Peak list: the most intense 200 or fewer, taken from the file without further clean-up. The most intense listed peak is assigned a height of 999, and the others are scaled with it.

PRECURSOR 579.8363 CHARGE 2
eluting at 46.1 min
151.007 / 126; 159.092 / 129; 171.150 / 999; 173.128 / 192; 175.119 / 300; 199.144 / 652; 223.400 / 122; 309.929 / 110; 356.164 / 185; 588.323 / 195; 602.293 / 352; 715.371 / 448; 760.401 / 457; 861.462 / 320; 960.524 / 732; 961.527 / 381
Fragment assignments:
175.119	y1 +R
588.323	y5
760.401	y7 +TA
861.462	y8 +T
960.524	y9 +V
199.144	b2 +VV
171.150	a2
159.092	W immonium
961.527	y9 M+1
Top hit: VVVTTAAGVWR
How sure: confident, 99%
Close rivals: none
Matched intensity: 73%; Backbone bonds with an ion: 5 of 10; Neutral mass: 1157.658 Da; Residues whose order the peaks leave open: T5-A6, A7-W10

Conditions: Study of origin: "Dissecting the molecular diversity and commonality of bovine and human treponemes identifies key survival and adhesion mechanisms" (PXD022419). Recorded for this sample: material: cell pellet. The sample was digested using trypsin. Instrument for these spectra: Q Exactive.